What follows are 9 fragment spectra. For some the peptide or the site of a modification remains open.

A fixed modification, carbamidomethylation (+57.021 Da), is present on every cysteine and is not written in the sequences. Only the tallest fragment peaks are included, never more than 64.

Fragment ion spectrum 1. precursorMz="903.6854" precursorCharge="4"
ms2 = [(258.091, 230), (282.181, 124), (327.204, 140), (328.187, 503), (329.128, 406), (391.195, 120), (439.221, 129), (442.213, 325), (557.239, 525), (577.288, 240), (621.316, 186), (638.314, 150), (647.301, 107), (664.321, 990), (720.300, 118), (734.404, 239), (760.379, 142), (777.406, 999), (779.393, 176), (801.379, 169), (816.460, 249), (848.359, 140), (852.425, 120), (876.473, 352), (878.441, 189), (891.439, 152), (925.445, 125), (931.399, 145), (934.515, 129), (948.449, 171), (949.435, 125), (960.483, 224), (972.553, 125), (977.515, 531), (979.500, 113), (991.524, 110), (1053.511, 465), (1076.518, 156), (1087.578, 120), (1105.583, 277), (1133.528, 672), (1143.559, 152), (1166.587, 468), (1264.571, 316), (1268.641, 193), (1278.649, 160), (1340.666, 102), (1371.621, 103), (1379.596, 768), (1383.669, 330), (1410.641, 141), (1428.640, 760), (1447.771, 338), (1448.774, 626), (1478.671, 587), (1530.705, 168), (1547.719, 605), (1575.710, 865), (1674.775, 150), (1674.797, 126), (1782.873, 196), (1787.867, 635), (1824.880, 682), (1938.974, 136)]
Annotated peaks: 577.288 is y(4)+, 664.321 is y(5)+ +S, 777.406 is y(6)+ +I, 876.473 is y(7)+ +V, 977.515 is y(8)+ +T, 1105.583 is y(9)+ +Q, 1268.641 is y(10)+ +Y, 1383.669 is y(11)+ +D, 1824.880 is y(15)+, 327.204 is b(3)+ +VNL, 1371.621 is b(12)+, 1428.640 is b(13)+ +G, 1575.710 is b(14)+ +F, 1674.775 is b(15)+ +V, 1787.867 is b(16)+ +L, 647.301 is y(5)-NH3+, 760.379 is y(6)-NH3+, 1087.578 is y(9)-H2O+, 1410.641 is b(13)-H2O+, 1547.719 is a(14)+, 258.091 is PC internal, 329.128 is PCA internal, 442.213 is LPCA internal, 557.239 is PCAID internal, 720.300 is PCAIDY internal
Possible identities: {"VNLIGEHTDYNDGFVLPCAIDYQTVISCAK(carb)R": "90%"}
Monoisotopic mass: 3610.7185 Da | Taxon: Enterobacter cloacae

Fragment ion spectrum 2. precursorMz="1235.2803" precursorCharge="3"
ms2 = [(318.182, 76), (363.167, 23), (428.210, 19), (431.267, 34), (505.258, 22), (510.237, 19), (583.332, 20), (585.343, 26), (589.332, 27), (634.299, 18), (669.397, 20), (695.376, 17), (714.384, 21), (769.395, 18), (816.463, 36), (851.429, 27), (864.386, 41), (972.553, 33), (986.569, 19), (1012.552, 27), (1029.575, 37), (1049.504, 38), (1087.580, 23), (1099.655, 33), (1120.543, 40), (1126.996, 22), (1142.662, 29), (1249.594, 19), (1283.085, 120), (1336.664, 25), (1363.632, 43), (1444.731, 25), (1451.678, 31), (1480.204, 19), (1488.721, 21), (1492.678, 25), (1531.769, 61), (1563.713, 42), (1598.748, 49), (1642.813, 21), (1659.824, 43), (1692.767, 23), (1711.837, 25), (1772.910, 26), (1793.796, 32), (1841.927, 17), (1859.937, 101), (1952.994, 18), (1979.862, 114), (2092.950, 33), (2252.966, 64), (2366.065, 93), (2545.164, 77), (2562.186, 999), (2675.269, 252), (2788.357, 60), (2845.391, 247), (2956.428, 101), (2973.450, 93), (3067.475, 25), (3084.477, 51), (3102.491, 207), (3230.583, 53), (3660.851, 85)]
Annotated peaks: 505.258 is y(4)+, 634.299 is y(5)+ +E, 864.386 is y(7)+ +TE, 1049.504 is y(9)+ +GK, 1120.543 is y(10)+ +A, 1249.594 is y(11)+ +E, 1363.632 is y(12)+ +N, 1492.678 is y(13)+ +E, 1563.713 is y(14)+ +A, 1692.767 is y(15)+ +E, 1793.796 is y(16)+ +T, 1979.862 is y(18)+ +GE, 2092.950 is y(19)+ +I, 2252.966 is y(20)+ +C, 1126.996 is y(20)++, 2366.065 is y(21)+ +L, 2562.186 is y(23)+ +PV, 2675.269 is y(24)+ +I, 2788.357 is y(25)+ +L, 2845.391 is y(26)+ +G, 2973.450 is y(27)+ +Q, 3102.491 is y(28)+ +E, 318.182 is b(3)+ +FAV, 431.267 is b(4)+ +L, 1029.575 is b(9)+, 1142.662 is b(10)+ +I, 2545.164 is y(23)-NH3+, 2956.428 is y(27)-NH3+, 3084.477 is y(28)-H2O+, 585.343 is b(5)-NH3+, 714.384 is b(6)-NH3+, 1012.552 is b(9)-NH3+, 428.210 is EQGL internal, 583.332 is PVLCI internal
Possible identities: {"FAVLK(carb)EQGLIPVLCIGETEAENEAGKTEEVCAR": "90%"}
Monoisotopic mass: 3702.8233 Da | Taxon: Enterobacter cloacae

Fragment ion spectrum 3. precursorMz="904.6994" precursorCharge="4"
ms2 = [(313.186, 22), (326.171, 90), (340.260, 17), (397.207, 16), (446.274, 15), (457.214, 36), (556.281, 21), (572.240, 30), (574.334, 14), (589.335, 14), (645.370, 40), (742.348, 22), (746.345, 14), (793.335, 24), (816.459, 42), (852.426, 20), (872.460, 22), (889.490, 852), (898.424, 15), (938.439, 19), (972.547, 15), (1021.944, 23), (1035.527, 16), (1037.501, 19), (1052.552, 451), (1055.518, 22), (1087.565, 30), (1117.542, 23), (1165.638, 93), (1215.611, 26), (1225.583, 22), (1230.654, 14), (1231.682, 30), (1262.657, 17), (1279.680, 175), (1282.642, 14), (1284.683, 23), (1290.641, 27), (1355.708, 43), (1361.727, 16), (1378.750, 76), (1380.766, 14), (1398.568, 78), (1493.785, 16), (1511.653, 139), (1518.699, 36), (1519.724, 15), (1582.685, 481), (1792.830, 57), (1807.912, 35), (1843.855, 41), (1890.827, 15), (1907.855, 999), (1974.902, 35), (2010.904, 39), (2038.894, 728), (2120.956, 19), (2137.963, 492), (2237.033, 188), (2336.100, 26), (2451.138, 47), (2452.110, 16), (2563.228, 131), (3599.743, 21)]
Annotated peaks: 446.274 is y(4)+, 574.334 is y(5)+ +Q, 645.370 is y(6)+ +A, 889.490 is y(8)+ +PF, 1052.552 is y(9)+ +Y, 1165.638 is y(10)+ +L, 1279.680 is y(11)+ +N, 1378.750 is y(12)+ +V, 457.214 is b(4)+, 572.240 is b(5)+ +D, 742.348 is b(7)+ +GI, 1398.568 is b(12)+, 1511.653 is b(13)+ +I, 1582.685 is b(14)+ +A, 1792.830 is b(16)+ +PI, 1907.855 is b(17)+ +D, 2038.894 is b(18)+ +M, 2137.963 is b(19)+ +V, 2237.033 is b(20)+ +V, 746.345 is b(20)+++, 2336.100 is b(21)+ +V, 1225.583 is b(22)++ +N, 2563.228 is b(23)+ +L, 872.460 is y(8)-NH3+, 1035.527 is y(9)-NH3+, 1262.657 is y(11)-NH3+, 1361.727 is y(12)-NH3+, 1518.699 is b(14)-CH4SO+, 1843.855 is b(17)-CH4SO+, 1890.827 is b(17)-NH3+, 1974.902 is b(18)-CH4SO+, 2120.956 is b(19)-NH3+, 2010.904 is a(18)+, 1807.912 is precursor++, 313.186 is VVN internal, 326.171 is PID internal, 397.207 is DIAP internal, 556.281 is PIDMV internal, 1519.724 is b(14)-CH4SO+ isotope
Possible identities: {"RGQDDGIM(ox)EQHDIAPIDMVVVNLYPFAQTVAR isolated at M+1": "98%"}
Monoisotopic mass: 3613.7657 Da | Taxon: Enterobacter cloacae

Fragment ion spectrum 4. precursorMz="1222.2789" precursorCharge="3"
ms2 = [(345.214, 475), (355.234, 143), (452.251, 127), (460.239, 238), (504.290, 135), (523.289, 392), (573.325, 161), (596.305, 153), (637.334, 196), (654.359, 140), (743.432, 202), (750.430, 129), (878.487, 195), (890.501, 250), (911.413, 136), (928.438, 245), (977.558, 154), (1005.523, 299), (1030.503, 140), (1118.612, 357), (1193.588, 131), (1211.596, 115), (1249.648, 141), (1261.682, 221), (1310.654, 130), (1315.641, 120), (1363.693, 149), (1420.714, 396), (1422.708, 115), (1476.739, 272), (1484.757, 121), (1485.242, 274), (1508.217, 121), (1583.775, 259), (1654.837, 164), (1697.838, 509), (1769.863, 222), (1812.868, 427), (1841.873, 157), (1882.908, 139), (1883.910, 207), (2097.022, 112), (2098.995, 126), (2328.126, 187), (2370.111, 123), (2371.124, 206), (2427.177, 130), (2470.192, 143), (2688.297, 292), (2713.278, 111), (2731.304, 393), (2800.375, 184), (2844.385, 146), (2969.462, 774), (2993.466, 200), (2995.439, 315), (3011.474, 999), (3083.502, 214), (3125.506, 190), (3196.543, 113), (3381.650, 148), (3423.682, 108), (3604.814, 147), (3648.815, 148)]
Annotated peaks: 504.290 is y(4)+, 750.430 is y(6)+ +FV, 878.487 is y(7)+ +Q, 977.558 is y(8)+ +V, 1261.682 is y(10)+ +HF, 1697.838 is y(14)+, 1882.908 is y(16)+ +AN, 2097.022 is y(18)+ +DV, 2370.111 is y(20)+ +CI, 3011.474 is y(26)+, 3125.506 is y(27)+ +N, 3196.543 is y(28)+ +A, 3423.682 is y(30)+ +LN, 355.234 is b(3)+ +QIL, 654.359 is b(6)+ +NAN, 2688.297 is b(24)+, 2713.278 is y(23)-NH3+, 2993.466 is y(26)-H2O+, 452.251 is b(4)-NH3+, 523.289 is b(5)-NH3+, 637.334 is b(6)-NH3+, 1883.910 is y(16)+ isotope, 2371.124 is y(20)+ isotope
Possible identities: {"QILNANPALNFVCIDVANGYSEHFVQFVSK(carb)AR": "30%", "something unlisted": "70%"}

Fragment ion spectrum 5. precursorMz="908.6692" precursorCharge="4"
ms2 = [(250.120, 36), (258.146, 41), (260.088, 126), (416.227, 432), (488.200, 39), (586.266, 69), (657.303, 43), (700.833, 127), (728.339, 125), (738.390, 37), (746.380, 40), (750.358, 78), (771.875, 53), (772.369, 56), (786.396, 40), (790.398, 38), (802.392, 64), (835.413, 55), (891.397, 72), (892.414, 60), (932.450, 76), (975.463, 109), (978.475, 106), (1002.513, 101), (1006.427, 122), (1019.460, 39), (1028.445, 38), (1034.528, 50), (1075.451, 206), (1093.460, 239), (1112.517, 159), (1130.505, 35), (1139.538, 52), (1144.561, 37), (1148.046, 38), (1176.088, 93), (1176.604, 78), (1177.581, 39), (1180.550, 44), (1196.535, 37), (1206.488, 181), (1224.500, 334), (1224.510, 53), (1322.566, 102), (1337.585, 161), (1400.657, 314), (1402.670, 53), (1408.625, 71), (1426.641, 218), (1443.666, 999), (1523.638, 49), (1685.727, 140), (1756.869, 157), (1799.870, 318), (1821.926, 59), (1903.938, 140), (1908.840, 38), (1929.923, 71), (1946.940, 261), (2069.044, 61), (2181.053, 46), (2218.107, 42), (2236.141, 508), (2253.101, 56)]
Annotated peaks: none made
Possible identities: no peptide assigned

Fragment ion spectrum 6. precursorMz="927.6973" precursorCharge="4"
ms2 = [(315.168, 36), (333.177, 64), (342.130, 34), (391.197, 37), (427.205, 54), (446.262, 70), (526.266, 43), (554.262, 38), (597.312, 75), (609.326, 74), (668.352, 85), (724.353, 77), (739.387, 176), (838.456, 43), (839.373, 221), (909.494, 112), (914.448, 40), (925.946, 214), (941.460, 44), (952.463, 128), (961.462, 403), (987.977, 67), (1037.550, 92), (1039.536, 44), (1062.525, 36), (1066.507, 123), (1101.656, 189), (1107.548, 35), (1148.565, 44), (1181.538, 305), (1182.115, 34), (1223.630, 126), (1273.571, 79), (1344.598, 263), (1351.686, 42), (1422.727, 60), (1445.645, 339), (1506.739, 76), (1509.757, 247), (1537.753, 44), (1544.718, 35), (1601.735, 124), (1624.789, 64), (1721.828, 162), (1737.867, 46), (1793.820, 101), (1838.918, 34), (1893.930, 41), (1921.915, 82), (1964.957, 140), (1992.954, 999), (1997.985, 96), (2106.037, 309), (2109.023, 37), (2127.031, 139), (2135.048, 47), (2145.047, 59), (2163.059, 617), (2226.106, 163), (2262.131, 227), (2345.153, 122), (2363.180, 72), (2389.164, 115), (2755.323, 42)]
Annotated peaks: 333.177 is y(3)+ +EGK, 446.262 is y(4)+ +L, 609.326 is y(5)+ +Y, 724.353 is y(6)+ +D, 839.373 is y(7)+ +D, 952.463 is y(8)+ +I, 1066.507 is y(9)+ +N, 1181.538 is y(10)+ +D, 1344.598 is y(11)+ +Y, 1445.645 is y(12)+ +T, 1544.718 is y(13)+ +V, 1601.735 is y(14)+ +G, 941.460 is b(9)+, 1509.757 is b(14)+, 1721.828 is b(16)+ +PD, 925.946 is b(17)++ +E, 1921.915 is b(18)+ +A, 961.462 is b(18)++, 1992.954 is b(19)+ +A, 2106.037 is b(20)+ +L, 2163.059 is b(21)+ +G, 2262.131 is b(22)+ +V, 2363.180 is b(23)+ +T, 2755.323 is b(26)+ +YDN, 315.168 is y(3)-H2O+, 987.977 is b(19)-H2O++, 2145.047 is b(21)-H2O+, 2345.153 is b(23)-H2O+, 1893.930 is a(18)+, 1964.957 is a(19)+, 2135.048 is a(21)+, 342.130 is PDE internal
Possible identities: {"KAPTADLEDDRPSLPDEAALGVTYDNIDDYLEGK isolated at M+1": "99%"}
Monoisotopic mass: 3705.7534 Da | Taxon: Enterobacter cloacae

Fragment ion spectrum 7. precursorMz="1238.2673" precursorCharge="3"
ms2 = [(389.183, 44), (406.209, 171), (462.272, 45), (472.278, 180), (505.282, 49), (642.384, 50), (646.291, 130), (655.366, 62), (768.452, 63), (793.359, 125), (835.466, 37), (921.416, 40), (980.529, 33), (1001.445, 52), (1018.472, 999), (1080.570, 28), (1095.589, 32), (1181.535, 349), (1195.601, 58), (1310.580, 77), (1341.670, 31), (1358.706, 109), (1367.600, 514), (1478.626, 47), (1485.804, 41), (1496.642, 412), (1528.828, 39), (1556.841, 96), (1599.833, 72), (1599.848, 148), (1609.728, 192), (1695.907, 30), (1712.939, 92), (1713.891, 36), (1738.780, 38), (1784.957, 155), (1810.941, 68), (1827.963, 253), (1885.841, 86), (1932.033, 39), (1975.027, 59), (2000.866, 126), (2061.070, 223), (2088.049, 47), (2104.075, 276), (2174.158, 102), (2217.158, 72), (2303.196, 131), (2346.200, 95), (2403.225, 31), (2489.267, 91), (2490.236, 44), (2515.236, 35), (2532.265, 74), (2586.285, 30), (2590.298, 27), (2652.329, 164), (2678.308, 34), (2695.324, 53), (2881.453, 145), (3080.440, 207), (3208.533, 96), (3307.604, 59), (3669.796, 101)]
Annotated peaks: 646.291 is y(6)+, 793.359 is y(7)+ +F, 921.416 is y(8)+ +Q, 1018.472 is y(9)+ +P, 1181.535 is y(10)+ +Y, 1310.580 is y(11)+ +E, 1367.600 is y(12)+ +G, 1496.642 is y(13)+ +E, 1609.728 is y(14)+ +I, 1738.780 is y(15)+ +E, 1885.841 is y(16)+ +F, 2000.866 is y(17)+ +D, 3080.440 is y(27)+, 3208.533 is y(28)+ +K, 3307.604 is y(29)+ +V, 406.209 is b(3)+ +(carb)-YAK, 505.282 is b(4)+ +V, 1358.706 is b(11)+, 1528.828 is b(13)+ +GL, 1599.848 is b(14)+ +A, 1712.939 is b(15)+ +I, 1827.963 is b(16)+ +D, 1975.027 is b(17)+ +F, 2104.075 is b(18)+ +E, 2217.158 is b(19)+ +I, 2346.200 is b(20)+ +E, 2403.225 is b(21)+ +G, 2532.265 is b(22)+ +E, 2695.324 is b(23)+ +Y, 1001.445 is y(9)-NH3+, 1478.626 is y(13)-H2O+, 389.183 is b(3)-NH3+, 1695.907 is b(15)-NH3+, 1810.941 is b(16)-NH3+, 2515.236 is b(22)-NH3+, 2678.308 is b(23)-NH3+
Possible identities: {"(carb)-YAKVKPIRDEDGLAIDFEIEGEYPQFGNNDAR": "55%", "YAK(carb)VKPIRDEDGLAIDFEIEGEYPQFGNNDAR": "30%"}

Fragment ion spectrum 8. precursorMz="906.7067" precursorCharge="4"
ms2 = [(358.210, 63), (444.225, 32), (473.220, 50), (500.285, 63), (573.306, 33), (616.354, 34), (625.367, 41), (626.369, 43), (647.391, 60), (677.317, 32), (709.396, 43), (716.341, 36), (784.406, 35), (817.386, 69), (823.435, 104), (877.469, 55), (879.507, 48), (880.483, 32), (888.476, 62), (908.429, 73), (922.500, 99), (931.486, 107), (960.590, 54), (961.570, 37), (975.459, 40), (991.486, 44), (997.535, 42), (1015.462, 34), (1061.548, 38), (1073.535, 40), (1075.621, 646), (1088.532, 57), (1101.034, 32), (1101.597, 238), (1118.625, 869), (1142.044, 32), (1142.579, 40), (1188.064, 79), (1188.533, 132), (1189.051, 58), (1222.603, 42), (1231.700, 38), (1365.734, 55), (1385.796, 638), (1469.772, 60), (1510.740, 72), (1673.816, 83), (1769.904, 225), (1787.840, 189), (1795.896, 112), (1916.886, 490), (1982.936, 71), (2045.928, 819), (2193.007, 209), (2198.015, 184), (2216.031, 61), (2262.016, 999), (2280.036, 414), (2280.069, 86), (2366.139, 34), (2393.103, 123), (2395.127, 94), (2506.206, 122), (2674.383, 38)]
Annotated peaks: 709.396 is y(5)+, 823.435 is y(6)+ +N, 922.500 is y(7)+ +V, 1118.625 is y(9)+ +PV, 1231.700 is y(10)+ +L, 616.354 is y(10)++, 784.406 is b(7)+, 997.535 is b(9)+ +GR, 1510.740 is b(14)+, 1673.816 is b(15)+ +Y, 1787.840 is b(16)+ +N, 1916.886 is b(17)+ +E, 2045.928 is b(18)+ +E, 2193.007 is b(19)+ +F, 2280.036 is b(20)+ +S, 2393.103 is b(21)+ +L, 2506.206 is b(22)+ +L, 1101.597 is y(9)-NH3+, 2216.031 is b(20)-CH4SO+, 2262.016 is b(20)-H2O+, 1188.064 is b(21)-H2O++, 1188.533 is b(21)-NH3++, 573.306 is PVVNY internal, 1189.051 is b(21)-NH3++ isotope
Possible identities: {"VM(ox)VTSHLGRPTEGEYNEEFSLLPVVNYLK(carb)DK": "40%", "something unlisted": "60%"}

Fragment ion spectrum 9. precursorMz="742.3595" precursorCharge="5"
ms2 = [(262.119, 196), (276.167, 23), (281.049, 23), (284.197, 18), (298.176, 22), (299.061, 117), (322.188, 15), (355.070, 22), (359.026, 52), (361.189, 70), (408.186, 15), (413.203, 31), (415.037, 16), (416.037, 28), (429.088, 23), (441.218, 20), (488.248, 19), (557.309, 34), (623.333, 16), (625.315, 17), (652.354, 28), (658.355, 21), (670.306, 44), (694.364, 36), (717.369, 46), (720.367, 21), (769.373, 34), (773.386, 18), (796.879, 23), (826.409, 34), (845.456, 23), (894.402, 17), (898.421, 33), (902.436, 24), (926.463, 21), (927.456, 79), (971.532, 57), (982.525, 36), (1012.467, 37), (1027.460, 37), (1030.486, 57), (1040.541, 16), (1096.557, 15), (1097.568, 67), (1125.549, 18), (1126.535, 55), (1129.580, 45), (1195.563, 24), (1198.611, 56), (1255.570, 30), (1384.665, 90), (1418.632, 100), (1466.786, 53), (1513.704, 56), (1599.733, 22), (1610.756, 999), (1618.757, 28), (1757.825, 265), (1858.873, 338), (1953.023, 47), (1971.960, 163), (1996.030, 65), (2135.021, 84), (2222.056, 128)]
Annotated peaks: 441.218 is y(3)+ +HER, 717.369 is y(5)+ +YL, 845.456 is y(6)+ +K, 982.525 is y(7)+ +H, 1384.665 is y(11)+, 1513.704 is y(12)+ +E, 1610.756 is y(13)+ +P, 1757.825 is y(14)+ +F, 1858.873 is y(15)+ +T, 1971.960 is y(16)+ +I, 2135.021 is y(17)+ +Y, 2222.056 is y(18)+ +S, 262.119 is b(2)+ +FN, 361.189 is b(3)+ +V, 557.309 is b(5)+ +PV, 658.355 is b(6)+ +T, 773.386 is b(7)+ +D, 1030.486 is b(9)+ +EQ, 796.879 is y(13)-H2O++, 1012.467 is b(9)-H2O+, 927.456 is precursor++++, 298.176 is PVT internal, 413.203 is PVTD internal, 670.306 is PVTDEQ internal
Possible identities: {"FNVPVTDEQVENLSYITFPEGSEEHKYLHER isolated at M+1": "98%"}
Monoisotopic mass: 3705.7587 Da | Taxon: Enterobacter cloacae

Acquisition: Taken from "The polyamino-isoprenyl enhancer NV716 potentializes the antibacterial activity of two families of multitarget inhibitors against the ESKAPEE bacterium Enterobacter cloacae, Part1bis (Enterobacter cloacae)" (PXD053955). The specimen is from Enterobacter cloacae. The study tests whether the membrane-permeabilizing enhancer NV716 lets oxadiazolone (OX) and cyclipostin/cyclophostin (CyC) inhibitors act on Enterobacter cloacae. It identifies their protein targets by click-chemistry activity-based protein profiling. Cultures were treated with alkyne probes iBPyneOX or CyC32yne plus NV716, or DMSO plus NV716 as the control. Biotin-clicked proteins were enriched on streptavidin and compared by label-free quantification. Conditions of this sample: strain: ATCC 23355; material: cell lysate; extract: streptavidin enrichment of click-labelled proteins. Digestion of the proteins employed trypsin. MS instrument: Q Exactive Plus. Fragment m/z values are singly charged equivalents where a charge could be assigned, and as recorded otherwise.